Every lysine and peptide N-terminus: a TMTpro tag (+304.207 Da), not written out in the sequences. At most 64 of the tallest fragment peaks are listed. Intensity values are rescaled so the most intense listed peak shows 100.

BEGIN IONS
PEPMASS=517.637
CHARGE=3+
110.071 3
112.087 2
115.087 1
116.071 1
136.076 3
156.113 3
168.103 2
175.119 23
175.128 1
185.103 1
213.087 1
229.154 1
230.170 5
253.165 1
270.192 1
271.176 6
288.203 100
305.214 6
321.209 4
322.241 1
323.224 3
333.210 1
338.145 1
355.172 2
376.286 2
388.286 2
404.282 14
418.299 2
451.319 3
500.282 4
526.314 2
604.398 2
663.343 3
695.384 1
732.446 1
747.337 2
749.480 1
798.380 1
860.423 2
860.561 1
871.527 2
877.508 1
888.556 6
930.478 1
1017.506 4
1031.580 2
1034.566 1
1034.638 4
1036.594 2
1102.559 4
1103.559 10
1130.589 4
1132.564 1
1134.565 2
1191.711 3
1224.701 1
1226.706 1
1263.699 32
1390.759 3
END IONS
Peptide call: VISQRYPDIR (0.99)
Modifications: only the fixed ones; Theoretical neutral mass: 1549.8901 Da; Share of listed intensity explained: 72%; Backbone bonds with an ion: 6 of 9; Order not fixed by the main ion series: I2-S3, Q4-R5, P7-D8
Explained peaks: 112.087 = imm. R-NH3; 136.076 = imm. Y; 175.119 = y1+; 213.087 = PD internal; 270.192 = y2-H2O+; 271.176 = y2-NH3+; 288.203 = y2+; 305.214 = intact tag; 376.286 = a1+; 404.282 = b1+; 500.282 = y4+; 526.314 = b6++; 604.398 = b3+; 663.343 = y5+; 860.561 = a5+; 871.527 = b5-NH3+; 888.556 = b5+; 930.478 = y7-NH3+; 1017.506 = y8-NH3+; 1130.589 = y9-NH3+; 1263.699 = b8+

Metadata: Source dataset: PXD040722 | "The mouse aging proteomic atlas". The sample was prepared from Mus musculus. The sample: strain: C57BL/6J; genotype: wild type; mixed in run: ages 6, 15, 24 and 30 months. The proteins underwent trypsin digestion. Measured on Orbitrap Fusion Lumos.